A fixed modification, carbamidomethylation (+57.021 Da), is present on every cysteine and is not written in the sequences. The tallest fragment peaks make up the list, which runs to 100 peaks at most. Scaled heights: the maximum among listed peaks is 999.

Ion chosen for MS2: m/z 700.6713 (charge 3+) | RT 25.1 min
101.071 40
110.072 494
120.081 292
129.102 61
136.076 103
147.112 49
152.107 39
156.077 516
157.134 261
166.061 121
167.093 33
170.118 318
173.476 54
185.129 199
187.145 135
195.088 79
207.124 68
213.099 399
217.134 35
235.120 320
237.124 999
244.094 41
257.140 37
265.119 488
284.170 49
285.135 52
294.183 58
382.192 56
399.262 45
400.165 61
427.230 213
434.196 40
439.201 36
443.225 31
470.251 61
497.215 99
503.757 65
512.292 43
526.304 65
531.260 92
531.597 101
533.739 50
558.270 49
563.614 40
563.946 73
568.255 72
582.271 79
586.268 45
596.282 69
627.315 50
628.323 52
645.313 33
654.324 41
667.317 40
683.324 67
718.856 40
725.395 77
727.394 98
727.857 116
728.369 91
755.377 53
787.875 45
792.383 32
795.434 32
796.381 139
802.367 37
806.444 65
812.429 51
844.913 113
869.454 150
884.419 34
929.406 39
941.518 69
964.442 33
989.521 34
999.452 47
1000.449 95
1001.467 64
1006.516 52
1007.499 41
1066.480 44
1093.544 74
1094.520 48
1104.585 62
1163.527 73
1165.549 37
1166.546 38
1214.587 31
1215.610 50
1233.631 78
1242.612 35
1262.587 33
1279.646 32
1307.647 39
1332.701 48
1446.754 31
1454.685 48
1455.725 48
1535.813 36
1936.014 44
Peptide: TYFPHFDVSHGSAQVK[+86.0368]GH
Certainty: 0.90
Calculated mass: 2098.9861 Da
Precursor error: +2.8 ppm
Intensity explained: 58%
Cleavages seen: 14 of 17
Residues the ladder does not order: T1-Y2, D7-V8, A13-Q14
Fragment assignments: y1 = 156.077, y2 = 213.099, y3 = 427.230, y4 = 526.304, y6 = 725.395, y7 = 812.429, y8 = 869.454, y9 = 1006.516, y9^2+ = 503.757, y10 = 1093.544, y12 = 1307.647, y12^2+ = 654.324, y13^2+ = 727.857, y14^2+ = 796.381, y15^2+ = 844.913, y15^3+ = 563.614, b2 = 265.119, y2-H2O = 195.088, y12-H2O^2+ = 645.313, y13-H2O^2+ = 718.856, y14-NH3^2+ = 787.875, b17-NH3^2+ = 964.442, a2 = 237.124, int. PH-CO = 207.124, int. PH = 235.120, int. HF-CO = 257.140, int. HF = 285.135, int. FPH = 382.192, int. HFD = 400.165, int. PHFD = 497.215, int. PHFDV = 596.282, imm. Q = 101.071, imm. H = 110.072, imm. F = 120.081, imm. Y = 136.076, y15^3+ iso1 = 563.946

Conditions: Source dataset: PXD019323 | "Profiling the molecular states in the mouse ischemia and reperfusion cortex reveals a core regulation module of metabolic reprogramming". The biological material was derived from Mus musculus. The sample was digested using trypsin. Note that the data were acquired on Q Exactive Plus with HCD fragmentation.